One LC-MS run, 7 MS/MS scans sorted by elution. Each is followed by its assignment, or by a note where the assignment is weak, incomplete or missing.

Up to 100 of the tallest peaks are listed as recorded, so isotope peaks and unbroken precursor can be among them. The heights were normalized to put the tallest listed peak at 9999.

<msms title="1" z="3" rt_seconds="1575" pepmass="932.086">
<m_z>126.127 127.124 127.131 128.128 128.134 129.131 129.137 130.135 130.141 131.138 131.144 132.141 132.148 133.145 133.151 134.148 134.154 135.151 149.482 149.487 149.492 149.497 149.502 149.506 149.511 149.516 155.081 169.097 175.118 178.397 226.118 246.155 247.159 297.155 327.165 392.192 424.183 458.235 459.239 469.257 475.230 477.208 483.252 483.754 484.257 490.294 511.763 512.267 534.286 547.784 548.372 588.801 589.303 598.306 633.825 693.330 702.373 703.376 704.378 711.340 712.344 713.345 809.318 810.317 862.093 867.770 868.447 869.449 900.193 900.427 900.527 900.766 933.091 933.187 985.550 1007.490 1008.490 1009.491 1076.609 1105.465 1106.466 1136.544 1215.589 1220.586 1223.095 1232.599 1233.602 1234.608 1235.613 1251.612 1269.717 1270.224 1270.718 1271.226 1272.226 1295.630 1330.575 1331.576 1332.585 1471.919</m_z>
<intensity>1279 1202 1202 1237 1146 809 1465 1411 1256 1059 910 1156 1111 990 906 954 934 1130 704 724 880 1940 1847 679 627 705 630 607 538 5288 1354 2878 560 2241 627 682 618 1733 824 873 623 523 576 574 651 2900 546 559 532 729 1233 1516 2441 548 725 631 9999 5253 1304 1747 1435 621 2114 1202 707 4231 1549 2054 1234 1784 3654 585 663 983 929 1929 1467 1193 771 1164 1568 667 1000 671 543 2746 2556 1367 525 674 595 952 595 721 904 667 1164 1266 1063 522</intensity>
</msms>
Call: (+304.21)-GGAPDPS(+79.97)PGATATPGAPAQPSS(+79.97)PDAR [medium]; (+304.21)-GGAPDPS(+79.97)PGATATPGAPAQPS(+79.97)SPDAR [very low]
The peaks do not settle the modification site.
Interpreted peaks (first sequence): y1 at 175.118, y2 at 246.155, y4 at 458.235, y7 at 809.318, y10 at 1105.465, y13 at 1330.575, b3 at 490.294, b5 at 702.373, y7-H3PO4 at 711.340, y10-H3PO4 at 1007.490, y13-H3PO4 at 1232.599, b7-H3PO4 at 868.447, internal GAP at 226.118, internal PAQ at 297.155, internal PGAT at 327.165, reporter at 126.127, reporter at 127.124, reporter at 127.131, reporter at 128.128, reporter at 128.134, reporter at 129.131, reporter at 129.137, reporter at 130.135, reporter at 130.141, reporter at 131.138, reporter at 131.144, reporter at 132.141, reporter at 132.148, reporter at 133.145, reporter at 133.151, reporter at 134.148, reporter at 134.154, reporter at 135.151, y2 isotope at 247.159, y4 isotope at 459.239, b5 isotope at 703.376, b5 2nd isotope at 704.378, y7-H3PO4 isotope at 712.344, y7-H3PO4 2nd isotope at 713.345, y7 isotope at 810.317, y10-H3PO4 isotope at 1008.490, y10-H3PO4 2nd isotope at 1009.491, y10 isotope at 1106.466, y13-H3PO4 isotope at 1233.602, y13-H3PO4 2nd isotope at 1234.608, y13-H3PO4 3rd isotope at 1235.613, y13 isotope at 1331.576, y13 2nd isotope at 1332.585

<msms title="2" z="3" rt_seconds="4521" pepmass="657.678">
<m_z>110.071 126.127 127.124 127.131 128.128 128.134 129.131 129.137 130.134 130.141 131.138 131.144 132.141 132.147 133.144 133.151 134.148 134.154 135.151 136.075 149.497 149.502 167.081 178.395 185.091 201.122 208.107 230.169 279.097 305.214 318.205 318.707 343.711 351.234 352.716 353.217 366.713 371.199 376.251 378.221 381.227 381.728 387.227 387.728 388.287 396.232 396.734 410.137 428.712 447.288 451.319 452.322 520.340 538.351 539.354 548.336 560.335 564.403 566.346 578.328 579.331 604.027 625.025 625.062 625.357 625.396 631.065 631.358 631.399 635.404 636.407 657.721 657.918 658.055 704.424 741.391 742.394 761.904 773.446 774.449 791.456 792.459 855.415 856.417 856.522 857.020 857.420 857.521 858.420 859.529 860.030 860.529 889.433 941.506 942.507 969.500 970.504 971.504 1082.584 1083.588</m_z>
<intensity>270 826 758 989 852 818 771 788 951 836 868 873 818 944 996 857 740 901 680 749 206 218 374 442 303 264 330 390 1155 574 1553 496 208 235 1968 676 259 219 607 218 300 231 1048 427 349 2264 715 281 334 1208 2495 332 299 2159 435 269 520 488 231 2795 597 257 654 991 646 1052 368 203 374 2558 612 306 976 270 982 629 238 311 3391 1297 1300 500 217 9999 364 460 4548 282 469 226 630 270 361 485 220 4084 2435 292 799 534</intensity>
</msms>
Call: (+304.21)-AAMYDIISS(+79.97)PSK(+304.21) [high]
Modifications: a TMTpro tag on the N-terminus, phosphorylation on S9 and a TMTpro tag on K12
Interpreted peaks: y1 at 451.319, y2 at 538.351, y3 at 635.404, y3++ at 318.205, y5 at 889.433, b1 at 376.251, b2 at 447.288, b3 at 578.328, b4 at 741.391, b5 at 856.417, b6 at 969.500, b7 at 1082.584, y2-H2O at 520.340, y4-H3PO4 at 704.424, y4-H3PO4++ at 352.716, y5-H3PO4 at 791.456, y5-H3PO4++ at 396.232, a6 at 941.506, internal PS-H2O at 167.081, internal PS at 185.091, internal IS at 201.122, internal YD at 279.097, internal MYD at 410.137, imm(Y) at 136.075, intact tag at 305.214, reporter at 126.127, reporter at 127.124, reporter at 127.131, reporter at 128.128, reporter at 128.134, reporter at 129.131, reporter at 129.137, reporter at 130.134, reporter at 130.141, reporter at 131.138, reporter at 131.144, reporter at 132.141, reporter at 132.147, reporter at 133.144, reporter at 133.151, reporter at 134.148, reporter at 134.154, reporter at 135.151, y3++ isotope at 318.707, y4-H3PO4++ isotope at 353.217, y5-H3PO4++ isotope at 396.734, y1 isotope at 452.322, y2 isotope at 539.354, b3 isotope at 579.331, y3 isotope at 636.407, b4 isotope at 742.394, y5-H3PO4 isotope at 792.459, b5 isotope at 857.420, b5 2nd isotope at 858.420, a6 isotope at 942.507, b6 isotope at 970.504, b6 2nd isotope at 971.504, b7 isotope at 1083.588

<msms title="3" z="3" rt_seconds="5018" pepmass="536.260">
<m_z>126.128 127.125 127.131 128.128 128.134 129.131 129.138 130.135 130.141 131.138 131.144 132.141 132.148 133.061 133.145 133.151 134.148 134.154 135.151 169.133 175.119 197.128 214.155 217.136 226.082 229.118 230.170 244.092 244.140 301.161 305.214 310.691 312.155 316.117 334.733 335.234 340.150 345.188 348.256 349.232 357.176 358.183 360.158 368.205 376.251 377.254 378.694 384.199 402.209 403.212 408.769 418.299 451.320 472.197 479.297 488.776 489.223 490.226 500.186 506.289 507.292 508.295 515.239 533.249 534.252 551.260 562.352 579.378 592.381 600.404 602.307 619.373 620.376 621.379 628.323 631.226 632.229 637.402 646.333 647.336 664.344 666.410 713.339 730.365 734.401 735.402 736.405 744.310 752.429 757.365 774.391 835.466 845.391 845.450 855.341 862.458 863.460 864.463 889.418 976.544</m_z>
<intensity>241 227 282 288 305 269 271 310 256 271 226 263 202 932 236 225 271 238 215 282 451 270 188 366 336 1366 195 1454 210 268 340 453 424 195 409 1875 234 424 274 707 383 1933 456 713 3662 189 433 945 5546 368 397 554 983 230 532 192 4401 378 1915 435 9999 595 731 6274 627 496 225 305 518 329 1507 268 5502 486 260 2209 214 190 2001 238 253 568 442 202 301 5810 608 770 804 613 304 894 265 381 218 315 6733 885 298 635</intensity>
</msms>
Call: (+304.21)-AMLDQLMGTS(+79.97)R [fairly high]; (+304.21)-AMLDQLMGT(+79.97)SR [very low]
The peaks do not settle the modification site.
Modifications: a TMTpro tag on the N-terminus and phosphorylation on S10 | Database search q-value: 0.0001
Interpreted peaks (first sequence): y1 at 175.119, y4 at 500.186, y5 at 631.226, y5++ at 316.117, y6 at 744.310, b1 at 376.251, b2 at 507.292, b3 at 620.376, b4 at 735.402, b5 at 863.460, b6 at 976.544, y2-H3PO4 at 244.140, y3-H3PO4 at 345.188, y4-H3PO4 at 402.209, y5-H3PO4 at 533.249, y6-H3PO4 at 646.333, y7-H3PO4 at 774.391, y7-NH3 at 855.341, y8-H3PO4 at 889.418, b5-H2O at 845.450, a1 at 348.256, a2 at 479.297, a3 at 592.381, a5 at 835.466, internal LD at 229.118, internal DQ at 244.092, internal LDQ at 357.176, internal MLD at 360.158, intact tag at 305.214, reporter at 126.128, reporter at 127.125, reporter at 127.131, reporter at 128.128, reporter at 128.134, reporter at 129.131, reporter at 129.138, reporter at 130.135, reporter at 130.141, reporter at 131.138, reporter at 131.144, reporter at 132.141, reporter at 132.148, reporter at 133.145, reporter at 133.151, reporter at 134.148, reporter at 134.154, reporter at 135.151, b1 isotope at 377.254, y4-H3PO4 isotope at 403.212, b2 isotope at 508.295, y5-H3PO4 isotope at 534.252, b3 isotope at 621.379, y5 isotope at 632.229, y6-H3PO4 isotope at 647.336, b4 isotope at 736.405, b5 isotope at 864.463

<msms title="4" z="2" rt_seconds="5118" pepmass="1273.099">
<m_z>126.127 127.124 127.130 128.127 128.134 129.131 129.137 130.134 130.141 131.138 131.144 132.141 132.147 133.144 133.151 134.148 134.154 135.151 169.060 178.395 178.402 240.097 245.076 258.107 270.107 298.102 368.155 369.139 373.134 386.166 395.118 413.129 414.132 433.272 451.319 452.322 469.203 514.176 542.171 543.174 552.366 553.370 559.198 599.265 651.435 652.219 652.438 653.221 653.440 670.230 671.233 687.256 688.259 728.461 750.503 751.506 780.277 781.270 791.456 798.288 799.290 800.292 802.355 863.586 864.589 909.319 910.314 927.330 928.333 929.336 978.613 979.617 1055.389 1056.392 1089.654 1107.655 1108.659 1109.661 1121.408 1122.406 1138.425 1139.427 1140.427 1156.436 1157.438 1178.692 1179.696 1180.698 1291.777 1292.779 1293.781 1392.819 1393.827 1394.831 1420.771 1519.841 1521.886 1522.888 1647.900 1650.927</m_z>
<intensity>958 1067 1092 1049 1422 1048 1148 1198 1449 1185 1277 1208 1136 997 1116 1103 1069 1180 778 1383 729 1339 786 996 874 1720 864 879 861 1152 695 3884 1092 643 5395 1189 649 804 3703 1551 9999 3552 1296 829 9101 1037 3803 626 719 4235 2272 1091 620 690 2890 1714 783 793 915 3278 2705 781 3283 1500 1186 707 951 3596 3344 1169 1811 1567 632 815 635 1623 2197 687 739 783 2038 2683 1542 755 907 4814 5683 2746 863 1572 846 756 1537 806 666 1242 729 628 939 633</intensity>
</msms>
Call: (+42.01)-S(+79.97)GEDEQQEQTIAEDLVVTK(+304.21) [high]
Modifications: acetylation on the N-terminus, phosphorylation on S1 and a TMTpro tag on K19 | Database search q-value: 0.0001
Interpreted peaks: y1 at 451.319, y2 at 552.366, y3 at 651.435, y4 at 750.503, y5 at 863.586, y6 at 978.613, y7 at 1107.655, y8 at 1178.692, y9 at 1291.777, y10 at 1392.819, y7-H2O at 1089.654, b2-H3PO4 at 169.060, b3-H3PO4 at 298.102, b4-H3PO4 at 413.129, b5-H3PO4 at 542.171, b6-H3PO4 at 670.230, b7-H3PO4 at 798.288, b8-H3PO4 at 927.330, b9-H3PO4 at 1055.389, b10-H3PO4 at 1156.436, internal EQ-H2O at 240.097, internal ED at 245.076, internal EQ at 258.107, internal EQQ-H2O at 368.155, internal DEQ at 373.134, internal EQQ at 386.166, reporter at 126.127, reporter at 127.124, reporter at 127.130, reporter at 128.127, reporter at 128.134, reporter at 129.131, reporter at 129.137, reporter at 130.134, reporter at 130.141, reporter at 131.138, reporter at 131.144, reporter at 132.141, reporter at 132.147, reporter at 133.144, reporter at 133.151, reporter at 134.148, reporter at 134.154, reporter at 135.151, b4-H3PO4 isotope at 414.132, y1 isotope at 452.322, b5-H3PO4 isotope at 543.174, y2 isotope at 553.370, y3 isotope at 652.438, y3 2nd isotope at 653.440, b6-H3PO4 isotope at 671.233, y4 isotope at 751.506, b7-H3PO4 isotope at 799.290, b7-H3PO4 2nd isotope at 800.292, y5 isotope at 864.589, b8-H3PO4 isotope at 928.333, b8-H3PO4 2nd isotope at 929.336, y6 isotope at 979.617, b9-H3PO4 isotope at 1056.392, y7 isotope at 1108.659, y7 2nd isotope at 1109.661, b10-H3PO4 isotope at 1157.438, y8 isotope at 1179.696, y8 2nd isotope at 1180.698

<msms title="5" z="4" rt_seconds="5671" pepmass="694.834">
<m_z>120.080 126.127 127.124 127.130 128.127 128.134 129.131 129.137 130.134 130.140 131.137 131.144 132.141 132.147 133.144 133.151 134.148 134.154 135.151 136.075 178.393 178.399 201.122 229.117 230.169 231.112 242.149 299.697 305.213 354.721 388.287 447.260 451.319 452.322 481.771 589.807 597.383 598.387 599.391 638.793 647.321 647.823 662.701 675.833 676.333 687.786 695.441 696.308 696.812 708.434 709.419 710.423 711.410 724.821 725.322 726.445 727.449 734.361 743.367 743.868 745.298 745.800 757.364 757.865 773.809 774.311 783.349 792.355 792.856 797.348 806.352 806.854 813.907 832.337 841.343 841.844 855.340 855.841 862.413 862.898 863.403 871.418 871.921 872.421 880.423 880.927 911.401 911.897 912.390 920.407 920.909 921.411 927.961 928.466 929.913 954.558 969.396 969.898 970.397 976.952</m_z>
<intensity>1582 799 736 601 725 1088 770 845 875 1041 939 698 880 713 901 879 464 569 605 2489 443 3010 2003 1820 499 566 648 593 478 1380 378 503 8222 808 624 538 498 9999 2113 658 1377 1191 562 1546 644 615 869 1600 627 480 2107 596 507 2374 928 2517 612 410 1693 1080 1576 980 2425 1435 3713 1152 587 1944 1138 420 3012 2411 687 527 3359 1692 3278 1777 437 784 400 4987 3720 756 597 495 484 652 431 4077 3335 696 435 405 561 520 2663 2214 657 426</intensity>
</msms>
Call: (+304.21)-YSRLS(+79.97)S(+79.97)TDDGYIDLQFK(+304.21) [medium]; (+304.21)-YSRLS(+79.97)ST(+79.97)DDGYIDLQFK(+304.21) [very low]
The peaks do not settle the modification site.
Interpreted peaks (first sequence): y1 at 451.319, y2 at 598.387, y2++ at 299.697, y3 at 726.445, y5 at 954.558, b3 at 711.410, b8++ at 687.786, b9++ at 745.298, b10++ at 773.809, b11++ at 855.340, b13++ at 969.396, y3-H2O at 708.434, y3-NH3 at 709.419, b5-H3PO4++ at 447.260, b8-H3PO4++ at 638.793, b10-H3PO4++ at 724.821, b11-H3PO4++ at 806.352, b12-H3PO4++ at 862.898, b13-H3PO4++ at 920.407, b14-H3PO4++ at 976.952, internal ID-CO at 201.122, internal ID at 229.117, internal LQ at 242.149, imm(F) at 120.080, imm(Y) at 136.075, intact tag at 305.213, reporter at 126.127, reporter at 127.124, reporter at 127.130, reporter at 128.127, reporter at 128.134, reporter at 129.131, reporter at 129.137, reporter at 130.134, reporter at 130.140, reporter at 131.137, reporter at 131.144, reporter at 132.141, reporter at 132.147, reporter at 133.144, reporter at 133.151, reporter at 134.148, reporter at 134.154, reporter at 135.151, y1 isotope at 452.322, y2 isotope at 599.391, y3-NH3 isotope at 710.423, b10-H3PO4++ isotope at 725.322, y3 isotope at 727.449, b9++ isotope at 745.800, b10++ isotope at 774.311, b11-H3PO4++ isotope at 806.854, b11++ isotope at 855.841, b12-H3PO4++ isotope at 863.403, b13-H3PO4++ isotope at 920.909, b13-H3PO4++ 2nd isotope at 921.411, b13++ isotope at 969.898, b13++ 2nd isotope at 970.397

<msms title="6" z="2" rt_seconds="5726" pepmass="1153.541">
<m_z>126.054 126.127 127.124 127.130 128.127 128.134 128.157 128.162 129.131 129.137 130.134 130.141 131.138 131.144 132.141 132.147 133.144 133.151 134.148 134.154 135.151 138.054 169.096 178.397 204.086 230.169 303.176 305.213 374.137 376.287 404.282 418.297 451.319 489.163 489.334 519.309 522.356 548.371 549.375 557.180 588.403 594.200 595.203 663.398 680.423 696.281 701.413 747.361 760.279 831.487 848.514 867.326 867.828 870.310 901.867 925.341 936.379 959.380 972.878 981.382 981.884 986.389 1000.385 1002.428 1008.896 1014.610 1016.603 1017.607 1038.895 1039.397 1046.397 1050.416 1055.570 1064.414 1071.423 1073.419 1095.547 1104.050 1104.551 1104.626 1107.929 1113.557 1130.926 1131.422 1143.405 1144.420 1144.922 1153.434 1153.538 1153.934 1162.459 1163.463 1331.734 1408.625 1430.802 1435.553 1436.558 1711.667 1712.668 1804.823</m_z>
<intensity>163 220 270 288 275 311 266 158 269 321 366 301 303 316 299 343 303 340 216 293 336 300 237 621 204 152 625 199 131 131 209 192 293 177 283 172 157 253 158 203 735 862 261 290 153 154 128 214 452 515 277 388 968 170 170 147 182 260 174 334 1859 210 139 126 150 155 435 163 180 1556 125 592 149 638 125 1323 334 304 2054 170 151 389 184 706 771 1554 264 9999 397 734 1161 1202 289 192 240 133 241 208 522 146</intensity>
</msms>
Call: (+304.21)-LAVPTEVSTEVPEM(+15.99)DTS(+79.97)T [low]; (+304.21)-LAVPTEVSTEVPEM(+15.99)DT(+79.97)ST [very low]
The peaks do not settle the modification site.
Interpreted peaks (first sequence): b1 at 418.297, b2 at 489.334, b3 at 588.403, b7 at 1014.610, b10 at 1331.734, b11 at 1430.802, precursor-H3PO4++ at 1104.551, precursor++ at 1153.538, intact tag at 305.213, reporter at 126.127, reporter at 127.124, reporter at 127.130, reporter at 128.127, reporter at 128.134, reporter at 129.131, reporter at 129.137, reporter at 130.134, reporter at 130.141, reporter at 131.138, reporter at 131.144, reporter at 132.141, reporter at 132.147, reporter at 133.144, reporter at 133.151, reporter at 134.148, reporter at 134.154, reporter at 135.151

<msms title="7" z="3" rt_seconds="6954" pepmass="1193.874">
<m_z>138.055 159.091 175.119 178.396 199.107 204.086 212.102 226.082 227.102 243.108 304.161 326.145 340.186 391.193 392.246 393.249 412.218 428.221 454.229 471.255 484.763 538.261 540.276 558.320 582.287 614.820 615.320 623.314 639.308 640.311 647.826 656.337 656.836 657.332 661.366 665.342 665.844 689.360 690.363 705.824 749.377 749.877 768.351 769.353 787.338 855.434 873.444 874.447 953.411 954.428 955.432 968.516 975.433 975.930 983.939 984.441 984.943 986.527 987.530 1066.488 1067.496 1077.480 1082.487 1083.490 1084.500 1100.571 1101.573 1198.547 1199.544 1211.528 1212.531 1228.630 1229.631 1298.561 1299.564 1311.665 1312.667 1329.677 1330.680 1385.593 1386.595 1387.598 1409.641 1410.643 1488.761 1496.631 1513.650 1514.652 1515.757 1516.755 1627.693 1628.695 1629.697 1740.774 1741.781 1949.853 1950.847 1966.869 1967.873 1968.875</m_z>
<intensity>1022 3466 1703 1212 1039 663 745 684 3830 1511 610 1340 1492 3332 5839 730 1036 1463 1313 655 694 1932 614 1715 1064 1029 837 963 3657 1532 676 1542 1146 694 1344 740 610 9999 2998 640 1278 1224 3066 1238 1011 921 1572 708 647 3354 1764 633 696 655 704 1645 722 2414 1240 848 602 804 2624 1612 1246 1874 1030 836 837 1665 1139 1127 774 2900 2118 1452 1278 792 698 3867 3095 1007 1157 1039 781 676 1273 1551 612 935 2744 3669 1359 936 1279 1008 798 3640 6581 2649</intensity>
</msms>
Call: (+304.21)-SPS(+79.97)MPSLNQTWPELNQSSEQWETFSER [fairly high]
Modifications: a TMTpro tag on the N-terminus and phosphorylation on S3 | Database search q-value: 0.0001
Interpreted peaks: y1 at 175.119, y2 at 304.161, y3 at 391.193, y4 at 538.261, y5 at 639.308, y6 at 768.351, y7 at 954.428, y8 at 1082.487, y9 at 1211.528, y10 at 1298.561, y11 at 1385.593, y12 at 1513.650, y13 at 1627.693, y14 at 1740.774, y16 at 1966.869, y16++ at 983.939, b1 at 392.246, b4 at 787.338, b8 at 1198.547, y12-NH3 at 1496.631, y16-NH3 at 1949.853, y16-NH3++ at 975.433, b3-H3PO4 at 558.320, b4-H3PO4 at 689.360, b6-H3PO4 at 873.444, b6-H2O at 953.411, b7-H3PO4 at 986.527, b7-H2O at 1066.488, b8-H3PO4 at 1100.571, b9-H3PO4 at 1228.630, b10-H3PO4 at 1329.677, b10-H2O at 1409.641, b11-H3PO4 at 1515.757, internal PE-CO at 199.107, internal PE at 227.102, internal NQ at 243.108, internal PEL at 340.186, internal PSLN at 412.218, internal PELN at 454.229, internal PSLNQ at 540.276, internal PELNQ at 582.287, imm(W) at 159.091, b1 isotope at 393.249, y5 isotope at 640.311, b4-H3PO4 isotope at 690.363, y6 isotope at 769.353, b6-H3PO4 isotope at 874.447, y7 isotope at 955.432, y16-NH3++ isotope at 975.930, b7-H3PO4 isotope at 987.530, b7-H2O isotope at 1067.496, y8 isotope at 1083.490, y8 2nd isotope at 1084.500, b8-H3PO4 isotope at 1101.573, b8 isotope at 1199.544, y9 isotope at 1212.531, b9-H3PO4 isotope at 1229.631, y10 isotope at 1299.564, b10-H3PO4 isotope at 1330.680, y11 isotope at 1386.595, y11 2nd isotope at 1387.598, b10-H2O isotope at 1410.643, y12 isotope at 1514.652, b11-H3PO4 isotope at 1516.755, y13 isotope at 1628.695, y13 2nd isotope at 1629.697, y14 isotope at 1741.781, y16-NH3 isotope at 1950.847, y16 isotope at 1967.873, y16 2nd isotope at 1968.875

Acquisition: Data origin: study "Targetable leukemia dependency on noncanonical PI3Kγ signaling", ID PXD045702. Origin (species): Homo sapiens. Sample conditions: extract: phosphopeptide enrichment (Fe-NTA). The proteins underwent trypsin digestion. How were the spectra acquired? On Orbitrap Fusion Lumos, using HCD.